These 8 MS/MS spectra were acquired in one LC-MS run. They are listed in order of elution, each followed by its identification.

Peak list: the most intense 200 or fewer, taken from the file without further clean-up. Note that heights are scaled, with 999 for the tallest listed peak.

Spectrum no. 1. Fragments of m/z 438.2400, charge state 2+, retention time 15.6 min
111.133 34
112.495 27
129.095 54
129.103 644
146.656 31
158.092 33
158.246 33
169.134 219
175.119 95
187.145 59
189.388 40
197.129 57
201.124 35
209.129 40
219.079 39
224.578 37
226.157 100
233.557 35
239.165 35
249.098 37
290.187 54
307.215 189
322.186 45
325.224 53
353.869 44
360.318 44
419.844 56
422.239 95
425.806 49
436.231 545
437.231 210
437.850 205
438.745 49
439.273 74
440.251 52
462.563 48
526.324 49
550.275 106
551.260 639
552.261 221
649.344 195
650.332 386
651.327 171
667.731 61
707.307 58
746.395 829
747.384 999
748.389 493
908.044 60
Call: KPVN[+0.9840]NFR - high
Molecular formula: C39H62N12O11 | Precursor mass error: -0.7 ppm | Source protein: Protein unc-119 homolog A (UNC119, Q13432)
Fragment matches: 175.119 is y1 | 322.186 is y2 | 436.231 is y3 | 551.260 is y4 | 650.332 is y5 | 747.384 is y6 | 226.157 is b2 | 325.224 is b3 | 440.251 is b4 | 158.092 is y1-NH3 | 209.129 is b2-NH3 | 307.215 is b3-H2O | 422.239 is b4-H2O | 169.134 is internal PV-CO | 197.129 is internal PV | 437.231 is y3 iso1 | 552.261 is y4 iso1 | 748.389 is y6 iso1

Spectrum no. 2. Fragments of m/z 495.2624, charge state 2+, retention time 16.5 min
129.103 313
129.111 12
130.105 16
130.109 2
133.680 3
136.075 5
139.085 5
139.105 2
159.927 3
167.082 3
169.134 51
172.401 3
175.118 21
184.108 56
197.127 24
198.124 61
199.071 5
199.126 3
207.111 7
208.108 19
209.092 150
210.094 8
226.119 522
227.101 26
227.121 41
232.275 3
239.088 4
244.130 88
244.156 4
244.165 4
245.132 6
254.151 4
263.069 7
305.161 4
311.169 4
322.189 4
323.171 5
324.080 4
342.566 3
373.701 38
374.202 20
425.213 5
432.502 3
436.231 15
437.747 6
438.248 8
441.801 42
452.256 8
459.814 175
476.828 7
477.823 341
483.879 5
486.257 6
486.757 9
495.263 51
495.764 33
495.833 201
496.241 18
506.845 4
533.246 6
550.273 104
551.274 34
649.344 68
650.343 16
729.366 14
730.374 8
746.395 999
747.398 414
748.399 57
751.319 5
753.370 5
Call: DKPVNNFR - high
Molecular formula: C43H68N14O13 | Precursor mass error: +1.2 ppm | Source protein: Protein unc-119 homolog A (UNC119, Q13432)
Fragment matches: 175.118 is y1 | 322.189 is y2 | 436.231 is y3 | 550.273 is y4 | 649.344 is y5 | 746.395 is y6 | 373.701 is y6++ | 437.747 is y7++ | 244.130 is b2 | 305.161 is y2-NH3 | 533.246 is y4-NH3 | 729.366 is y6-NH3 | 226.119 is b2-H2O | 227.101 is b2-NH3 | 323.171 is b3-H2O | 486.257 is parent-H2O++ | 495.263 is parent++ | 169.134 is internal PV-CO | 197.127 is internal PV | 425.213 is internal PVNN | 227.121 is b2-H2O iso1 | 245.132 is b2 iso1 | 374.202 is y6++ iso1 | 495.764 is parent++ iso1 | 551.274 is y4 iso1 | 650.343 is y5 iso1 | 730.374 is y6-NH3 iso1 | 747.398 is y6 iso1 | 748.399 is y6 iso2

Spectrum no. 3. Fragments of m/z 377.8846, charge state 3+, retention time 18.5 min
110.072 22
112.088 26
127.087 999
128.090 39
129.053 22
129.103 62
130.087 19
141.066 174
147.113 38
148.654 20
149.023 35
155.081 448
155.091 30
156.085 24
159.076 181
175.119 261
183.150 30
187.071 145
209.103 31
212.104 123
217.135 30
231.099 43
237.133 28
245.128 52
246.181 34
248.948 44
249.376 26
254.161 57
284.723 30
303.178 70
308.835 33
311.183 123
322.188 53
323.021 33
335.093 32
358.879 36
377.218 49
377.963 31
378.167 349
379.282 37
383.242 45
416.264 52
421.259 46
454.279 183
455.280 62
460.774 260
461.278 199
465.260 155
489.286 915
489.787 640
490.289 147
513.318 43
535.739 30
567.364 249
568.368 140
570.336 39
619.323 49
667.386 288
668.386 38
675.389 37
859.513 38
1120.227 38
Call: GPGPRPGPLQR - high
Molecular formula: C49H82N18O13 | Precursor mass error: +1.0 ppm | Source protein: Protein unc-119 homolog A (UNC119, Q13432)
Fragment matches: 175.119 is y1 | 303.178 is y2 | 416.264 is y3 | 513.318 is y4 | 570.336 is y5 | 667.386 is y6 | 460.774 is y8++ | 489.286 is y9++ | 358.879 is y10+++ | 155.081 is b2 | 212.104 is b3 | 465.260 is b5 | 619.323 is b7 | 127.087 is a2 | 254.161 is internal PR | 311.183 is internal GPR | 112.088 is R-NH3 immonium | 128.090 is a2 iso1 | 156.085 is b2 iso1 | 461.278 is y8++ iso1 | 489.787 is y9++ iso1 | 490.289 is y9++ iso2 | 668.386 is y6 iso1

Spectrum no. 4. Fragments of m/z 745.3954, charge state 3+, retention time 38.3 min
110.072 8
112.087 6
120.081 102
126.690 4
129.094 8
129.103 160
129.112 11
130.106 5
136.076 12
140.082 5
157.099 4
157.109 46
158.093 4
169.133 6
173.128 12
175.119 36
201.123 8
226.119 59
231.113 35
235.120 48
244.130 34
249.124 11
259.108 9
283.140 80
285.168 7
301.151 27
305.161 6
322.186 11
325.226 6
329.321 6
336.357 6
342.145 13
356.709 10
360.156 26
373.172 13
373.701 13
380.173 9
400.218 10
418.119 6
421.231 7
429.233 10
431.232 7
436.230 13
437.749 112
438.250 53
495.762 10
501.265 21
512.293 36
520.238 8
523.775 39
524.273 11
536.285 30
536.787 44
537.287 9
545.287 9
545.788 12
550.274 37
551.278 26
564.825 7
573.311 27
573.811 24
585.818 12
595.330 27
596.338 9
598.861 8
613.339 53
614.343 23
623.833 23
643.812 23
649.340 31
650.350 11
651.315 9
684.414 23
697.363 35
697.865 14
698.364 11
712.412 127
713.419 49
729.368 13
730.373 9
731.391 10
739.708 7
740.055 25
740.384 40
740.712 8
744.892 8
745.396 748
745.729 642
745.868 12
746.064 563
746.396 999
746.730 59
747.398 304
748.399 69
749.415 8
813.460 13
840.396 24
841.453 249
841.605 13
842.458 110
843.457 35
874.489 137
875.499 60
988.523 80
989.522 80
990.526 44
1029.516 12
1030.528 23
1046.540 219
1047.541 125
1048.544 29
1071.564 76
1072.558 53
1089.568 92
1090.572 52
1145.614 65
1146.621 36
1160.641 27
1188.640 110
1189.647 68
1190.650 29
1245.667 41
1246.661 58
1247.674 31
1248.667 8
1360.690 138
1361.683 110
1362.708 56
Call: RQVGATVEFTVGDKPVNNFR - high
Molecular formula: C98H156N30O30 | Precursor mass error: +1.8 ppm | Source protein: Protein unc-119 homolog A (UNC119, Q13432)
Fragment matches: 175.119 is y1 | 322.186 is y2 | 436.230 is y3 | 550.274 is y4 | 649.340 is y5 | 373.701 is y6++ | 874.489 is y7 | 437.749 is y7++ | 1046.540 is y9 | 523.775 is y9++ | 1145.614 is y10 | 573.311 is y10++ | 1246.661 is y11 | 623.833 is y11++ | 697.363 is y12++ | 285.168 is b2 | 512.293 is b5 | 613.339 is b6 | 712.412 is b7 | 356.709 is b7++ | 841.453 is b8 | 421.231 is b8++ | 988.523 is b9 | 1089.568 is b10 | 545.287 is b10++ | 1188.640 is b11 | 1245.667 is b12 | 1360.690 is b13 | 1030.528 is b19++ | 157.109 is y1-H2O | 158.093 is y1-NH3 | 305.161 is y2-NH3 | 729.368 is y6-NH3 | 429.233 is y7-NH3++ | 1029.516 is y9-NH3 | 595.330 is b6-H2O | 1071.564 is b10-H2O | 536.285 is b10-H2O++ | 585.818 is b11-H2O++ | 129.112 is a1 | 684.414 is a7 | 813.460 is a8 | 1160.641 is a11 | 739.708 is parent-NH3+++ | 745.396 is parent+++ | 129.103 is internal VG-CO | 157.099 is internal VG | 173.128 is internal TV-CO | 201.123 is internal TV | 231.113 is internal FT-H2O | 244.130 is internal DK | 249.124 is internal FT | 301.151 is internal GDK | 325.226 is internal KPV | 373.172 is internal TVGD | 400.218 is internal VGDK | 112.087 is R-NH3 immonium | 120.081 is F immonium | 130.106 is internal VG-CO iso1 | 438.250 is y7++ iso1 | 524.273 is y9++ iso1 | 545.788 is b10++ iso1 | 551.278 is y4 iso1 | 573.811 is y10++ iso1 | 596.338 is b6-H2O iso1 | 614.343 is b6 iso1 | 697.865 is y12++ iso1 | 698.364 is y12++ iso2 | 713.419 is b7 iso1 | 730.373 is y6-NH3 iso1 | 745.729 is parent+++ iso1 | 746.064 is parent+++ iso2 | 746.396 is parent+++ iso3 | 842.458 is b8 iso1 | 843.457 is b8 iso2 | 875.499 is y7 iso1 | 989.522 is b9 iso1 | 990.526 is b9 iso2 | 1047.541 is y9 iso1 | 1048.544 is y9 iso2 | 1072.558 is b10-H2O iso1 | 1090.572 is b10 iso1 | 1146.621 is y10 iso1 | 1189.647 is b11 iso1 | 1190.650 is b11 iso2 | 1247.674 is y11 iso1 | 1248.667 is y11 iso2 | 1361.683 is b13 iso1

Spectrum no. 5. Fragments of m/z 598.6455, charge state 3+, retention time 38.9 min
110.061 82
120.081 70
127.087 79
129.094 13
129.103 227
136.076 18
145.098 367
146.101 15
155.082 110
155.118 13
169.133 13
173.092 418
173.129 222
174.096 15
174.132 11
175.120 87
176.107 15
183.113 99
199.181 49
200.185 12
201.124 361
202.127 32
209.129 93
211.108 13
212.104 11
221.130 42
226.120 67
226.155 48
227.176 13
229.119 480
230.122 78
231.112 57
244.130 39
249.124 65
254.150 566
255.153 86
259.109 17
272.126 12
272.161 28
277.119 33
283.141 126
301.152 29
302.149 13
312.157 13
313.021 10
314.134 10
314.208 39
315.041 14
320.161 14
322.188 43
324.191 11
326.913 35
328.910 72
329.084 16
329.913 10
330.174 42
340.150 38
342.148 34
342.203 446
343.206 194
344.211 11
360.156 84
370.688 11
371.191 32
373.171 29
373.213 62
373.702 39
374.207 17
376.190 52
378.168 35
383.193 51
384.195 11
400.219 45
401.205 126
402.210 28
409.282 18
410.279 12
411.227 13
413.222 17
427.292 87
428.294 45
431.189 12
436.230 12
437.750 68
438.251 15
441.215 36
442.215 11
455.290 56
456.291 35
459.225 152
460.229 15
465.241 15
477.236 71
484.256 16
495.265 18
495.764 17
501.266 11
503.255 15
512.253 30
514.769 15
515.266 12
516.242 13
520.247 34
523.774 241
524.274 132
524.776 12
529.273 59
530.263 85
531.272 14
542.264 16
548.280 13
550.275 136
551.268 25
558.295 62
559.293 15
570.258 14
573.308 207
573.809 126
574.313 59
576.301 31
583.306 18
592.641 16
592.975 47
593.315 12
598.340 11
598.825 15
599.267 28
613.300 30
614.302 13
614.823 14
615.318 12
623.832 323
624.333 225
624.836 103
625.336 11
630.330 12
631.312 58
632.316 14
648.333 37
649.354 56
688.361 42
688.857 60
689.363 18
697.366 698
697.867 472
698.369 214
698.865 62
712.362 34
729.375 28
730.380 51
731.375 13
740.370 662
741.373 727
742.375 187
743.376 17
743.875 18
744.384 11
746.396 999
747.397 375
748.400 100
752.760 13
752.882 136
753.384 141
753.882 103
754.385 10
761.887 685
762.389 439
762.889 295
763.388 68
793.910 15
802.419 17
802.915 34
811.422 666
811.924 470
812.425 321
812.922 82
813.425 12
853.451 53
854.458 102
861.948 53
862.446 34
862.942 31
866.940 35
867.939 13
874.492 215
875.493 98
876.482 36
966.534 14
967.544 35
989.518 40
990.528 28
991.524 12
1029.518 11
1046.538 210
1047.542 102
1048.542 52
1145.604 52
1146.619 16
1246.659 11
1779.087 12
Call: ATVEFTVGDKPVNNFR - high
Molecular formula: C80H124N22O25 | Precursor mass error: +2.2 ppm | Source protein: Protein unc-119 homolog A (UNC119, Q13432)
Fragment matches: 175.120 is y1 | 322.188 is y2 | 436.230 is y3 | 550.275 is y4 | 746.396 is y6 | 373.702 is y6++ | 874.492 is y7 | 437.750 is y7++ | 989.518 is y8 | 495.265 is y8++ | 1046.538 is y9 | 523.774 is y9++ | 573.308 is y10++ | 1246.659 is y11 | 623.832 is y11++ | 697.366 is y12++ | 761.887 is y13++ | 811.422 is y14++ | 861.948 is y15++ | 173.092 is b2 | 272.161 is b3 | 401.205 is b4 | 729.375 is y6-NH3 | 1029.518 is y9-NH3 | 514.769 is y9-H2O++ | 614.823 is y11-H2O++ | 688.361 is y12-H2O++ | 688.857 is y12-NH3++ | 752.882 is y13-H2O++ | 802.419 is y14-H2O++ | 802.915 is y14-NH3++ | 155.082 is b2-H2O | 254.150 is b3-H2O | 383.193 is b4-H2O | 530.263 is b5-H2O | 631.312 is b6-H2O | 730.380 is b7-H2O | 145.098 is a2 | 592.641 is parent-H2O+++ | 592.975 is parent-NH3+++ | 173.129 is internal TV-CO | 183.113 is internal TV-H2O | 201.124 is internal TV | 211.108 is internal VE-H2O | 221.130 is internal FT-CO | 226.155 is internal KP | 229.119 is internal VE | 231.112 is internal FT-H2O | 244.130 is internal DK | 249.124 is internal FT | 259.109 is internal EF-H2O | 272.126 is internal VGD | 277.119 is internal EF | 301.152 is internal GDK | 360.156 is internal EFT-H2O | 373.171 is internal TVGD | 376.190 is internal VEF | 378.168 is internal EFT | 400.219 is internal VGDK | 477.236 is internal TVEF | 120.081 is F immonium | 146.101 is a2 iso1 | 174.096 is b2 iso1 | 174.132 is internal TV-CO iso1 | 202.127 is internal TV iso1 | 230.122 is internal VE iso1 | 255.153 is b3-H2O iso1 | 374.207 is y6++ iso1 | 384.195 is b4-H2O iso1 | 402.210 is b4 iso1 | 438.251 is y7++ iso1 | 495.764 is y8++ iso1 | 524.274 is y9++ iso1 | 524.776 is y9++ iso2 | 573.809 is y10++ iso1 | 574.313 is y10++ iso2 | 593.315 is parent-NH3+++ iso1 | 624.333 is y11++ iso1 | 624.836 is y11++ iso2 | 625.336 is y11++ iso3 | 632.316 is b6-H2O iso1 | 689.363 is y12-NH3++ iso1 | 697.867 is y12++ iso1 | 698.369 is y12++ iso2 | 698.865 is y12++ iso3 | 747.397 is y6 iso1 | 748.400 is y6 iso2 | 753.384 is y13-H2O++ iso1 | 753.882 is y13-H2O++ iso2 | 754.385 is y13-H2O++ iso3 | 762.389 is y13++ iso1 | 762.889 is y13++ iso2 | 763.388 is y13++ iso3 | 811.924 is y14++ iso1 | 812.425 is y14++ iso2 | 812.922 is y14++ iso3 | 862.446 is y15++ iso1 | 862.942 is y15++ iso2 | 875.493 is y7 iso1 | 990.528 is y8 iso1 | 991.524 is y8 iso2 | 1047.542 is y9 iso1 | 1048.542 is y9 iso2

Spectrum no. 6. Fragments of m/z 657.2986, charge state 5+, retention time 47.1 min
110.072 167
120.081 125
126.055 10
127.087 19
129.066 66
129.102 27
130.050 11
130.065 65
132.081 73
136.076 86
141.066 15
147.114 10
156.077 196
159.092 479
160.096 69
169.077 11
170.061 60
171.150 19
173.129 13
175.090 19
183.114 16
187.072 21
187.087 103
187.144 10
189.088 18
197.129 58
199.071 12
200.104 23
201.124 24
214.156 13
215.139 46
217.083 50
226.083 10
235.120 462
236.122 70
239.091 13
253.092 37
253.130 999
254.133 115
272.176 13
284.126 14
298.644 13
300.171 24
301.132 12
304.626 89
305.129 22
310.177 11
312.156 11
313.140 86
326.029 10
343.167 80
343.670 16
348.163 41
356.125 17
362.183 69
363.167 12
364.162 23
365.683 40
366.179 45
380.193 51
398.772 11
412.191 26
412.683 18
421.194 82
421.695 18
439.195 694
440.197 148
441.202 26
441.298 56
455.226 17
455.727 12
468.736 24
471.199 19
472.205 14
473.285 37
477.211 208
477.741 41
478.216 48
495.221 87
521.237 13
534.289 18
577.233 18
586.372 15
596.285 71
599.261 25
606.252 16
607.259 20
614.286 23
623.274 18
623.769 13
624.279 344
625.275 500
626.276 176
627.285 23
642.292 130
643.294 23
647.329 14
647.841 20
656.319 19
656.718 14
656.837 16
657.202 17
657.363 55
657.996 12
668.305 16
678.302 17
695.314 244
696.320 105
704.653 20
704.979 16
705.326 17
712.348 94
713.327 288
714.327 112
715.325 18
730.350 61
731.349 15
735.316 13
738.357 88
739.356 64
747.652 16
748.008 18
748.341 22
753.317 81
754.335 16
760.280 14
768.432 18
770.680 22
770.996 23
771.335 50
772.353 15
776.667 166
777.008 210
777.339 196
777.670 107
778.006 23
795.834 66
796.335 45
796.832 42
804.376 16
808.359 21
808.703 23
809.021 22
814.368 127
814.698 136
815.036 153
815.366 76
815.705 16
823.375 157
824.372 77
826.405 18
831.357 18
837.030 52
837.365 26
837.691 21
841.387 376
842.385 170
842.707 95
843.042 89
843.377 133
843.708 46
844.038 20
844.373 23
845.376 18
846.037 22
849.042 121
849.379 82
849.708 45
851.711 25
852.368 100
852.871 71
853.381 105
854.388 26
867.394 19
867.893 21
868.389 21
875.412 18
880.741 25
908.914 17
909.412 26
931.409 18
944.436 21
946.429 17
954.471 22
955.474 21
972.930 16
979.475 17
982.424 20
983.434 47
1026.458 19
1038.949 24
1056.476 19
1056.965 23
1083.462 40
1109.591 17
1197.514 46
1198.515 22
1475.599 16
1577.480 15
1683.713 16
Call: EIHDFAQLSENTYHVYHNTEDLWGEPH at M+1 - fairly high
Molecular formula: C147H201N39O48 | Source protein: Paladin (PALD1, Q9ULE6)
Fragment matches: 156.077 is y1 | 253.130 is y2 | 439.195 is y4 | 625.275 is y5 | 313.140 is y5++ | 738.357 is y6 | 853.381 is y7 | 982.424 is y8 | 1083.462 is y9 | 1197.514 is y10 | 599.261 is y10++ | 867.394 is y14++ | 1056.476 is y17++ | 704.653 is y17+++ | 747.652 is y18+++ | 776.667 is y19+++ | 814.368 is y20+++ | 880.741 is y22+++ | 380.193 is b3 | 495.221 is b4 | 642.292 is b5 | 713.327 is b6 | 841.387 is b7 | 421.194 is b7++ | 954.471 is b8 | 477.741 is b8++ | 235.120 is y2-H2O | 364.162 is y3-H2O | 607.259 is y5-H2O | 362.183 is b3-H2O | 477.211 is b4-H2O | 624.279 is b5-H2O | 695.314 is b6-H2O | 348.163 is b6-H2O++ | 823.375 is b7-H2O | 412.191 is b7-H2O++ | 412.683 is b7-NH3++ | 468.736 is b8-H2O++ | 215.139 is a2 | 173.129 is internal LS-CO | 183.114 is internal LS-H2O | 187.072 is internal GE | 189.088 is internal SE-CO | 199.071 is internal SE-H2O | 200.104 is internal AQ | 201.124 is internal LS | 217.083 is internal SE | 253.092 is internal HD | 272.176 is internal LW-CO | 284.126 is internal GEP | 300.171 is internal LW | 301.132 is internal YH | 366.179 is internal IHD | 471.199 is internal HDFA | 110.072 is H immonium | 120.081 is F immonium | 136.076 is Y immonium | 159.092 is W immonium | 160.096 is W immonium iso1 | 236.122 is y2-H2O iso1 | 254.133 is y2 iso1 | 421.695 is b7++ iso1 | 440.197 is y4 iso1 | 441.202 is y4 iso2 | 478.216 is b4-H2O iso1 | 626.276 is y5 iso1 | 627.285 is y5 iso2 | 643.294 is b5 iso1 | 696.320 is b6-H2O iso1 | 714.327 is b6 iso1 | 715.325 is b6 iso2 | 739.356 is y6 iso1 | 777.008 is y19+++ iso1 | 777.339 is y19+++ iso2 | 777.670 is y19+++ iso3 | 814.698 is y20+++ iso1 | 815.036 is y20+++ iso2 | 815.366 is y20+++ iso3 | 824.372 is b7-H2O iso1 | 842.385 is b7 iso1 | 854.388 is y7 iso1 | 867.893 is y14++ iso1 | 868.389 is y14++ iso2 | 955.474 is b8 iso1 | 983.434 is y8 iso1 | 1198.515 is y10 iso1

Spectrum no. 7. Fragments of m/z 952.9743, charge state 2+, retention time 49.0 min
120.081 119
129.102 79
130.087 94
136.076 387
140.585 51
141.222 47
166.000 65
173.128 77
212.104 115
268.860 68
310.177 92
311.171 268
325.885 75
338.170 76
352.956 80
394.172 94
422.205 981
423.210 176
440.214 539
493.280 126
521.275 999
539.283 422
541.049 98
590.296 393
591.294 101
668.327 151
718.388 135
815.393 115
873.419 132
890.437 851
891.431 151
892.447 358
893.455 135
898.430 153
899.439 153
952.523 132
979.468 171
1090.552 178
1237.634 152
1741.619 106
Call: [-17.0265]-QVGATVEFTVGDKPVNNF - fairly high
Molecular formula: C86H129N21O28 | Precursor mass error: +1.3 ppm | Source protein: Protein unc-119 homolog A (UNC119, Q13432)
Fragment matches: 394.172 is y3 | 590.296 is y5 | 718.388 is y6 | 890.437 is y8 | 1090.552 is y10 | 440.214 is b5 | 539.283 is b6 | 668.327 is b7 | 815.393 is b8 | 873.419 is y8-NH3 | 422.205 is b5-H2O | 521.275 is b6-H2O | 898.430 is b9-H2O | 311.171 is internal PVN | 120.081 is F immonium | 423.210 is b5-H2O iso1 | 899.439 is b9-H2O iso1

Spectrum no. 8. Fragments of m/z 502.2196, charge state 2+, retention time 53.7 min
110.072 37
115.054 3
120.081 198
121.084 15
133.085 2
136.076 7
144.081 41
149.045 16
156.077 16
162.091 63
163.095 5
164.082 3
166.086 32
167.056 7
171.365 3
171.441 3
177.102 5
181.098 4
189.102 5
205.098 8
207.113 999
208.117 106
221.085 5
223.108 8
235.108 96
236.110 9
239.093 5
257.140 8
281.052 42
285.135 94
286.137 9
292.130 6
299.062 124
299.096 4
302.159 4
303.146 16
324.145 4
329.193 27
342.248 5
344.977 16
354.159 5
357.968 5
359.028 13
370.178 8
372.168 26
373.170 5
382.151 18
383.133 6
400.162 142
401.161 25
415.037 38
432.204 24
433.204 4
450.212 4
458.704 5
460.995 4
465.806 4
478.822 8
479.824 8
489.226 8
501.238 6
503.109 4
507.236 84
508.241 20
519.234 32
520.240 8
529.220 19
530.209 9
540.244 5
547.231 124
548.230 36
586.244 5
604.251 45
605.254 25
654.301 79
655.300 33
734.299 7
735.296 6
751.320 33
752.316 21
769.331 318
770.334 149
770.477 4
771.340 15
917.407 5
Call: SFDFHFGF - high
Molecular formula: C51H58N10O12 | Precursor mass error: +1.1 ppm | Source protein: Protein unc-119 homolog A (UNC119, Q13432)
Fragment matches: 166.086 is y1 | 223.108 is y2 | 370.178 is y3 | 507.236 is y4 | 654.301 is y5 | 769.331 is y6 | 458.704 is y7++ | 235.108 is b2 | 205.098 is y2-H2O | 489.226 is y4-H2O | 751.320 is y6-H2O | 207.113 is a2 | 257.140 is internal FH-CO | 285.135 is internal FH | 400.162 is internal DFH | 432.204 is internal FHF | 547.231 is internal FDFH | 110.072 is H immonium | 120.081 is F immonium | 121.084 is F immonium iso1 | 208.117 is a2 iso1 | 236.110 is b2 iso1 | 286.137 is internal FH iso1 | 433.204 is internal FHF iso1 | 508.241 is y4 iso1 | 548.230 is internal FDFH iso1 | 655.300 is y5 iso1 | 770.334 is y6 iso1 | 771.340 is y6 iso2

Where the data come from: Sample from Homo sapiens. Precursors were fragmented using HCD.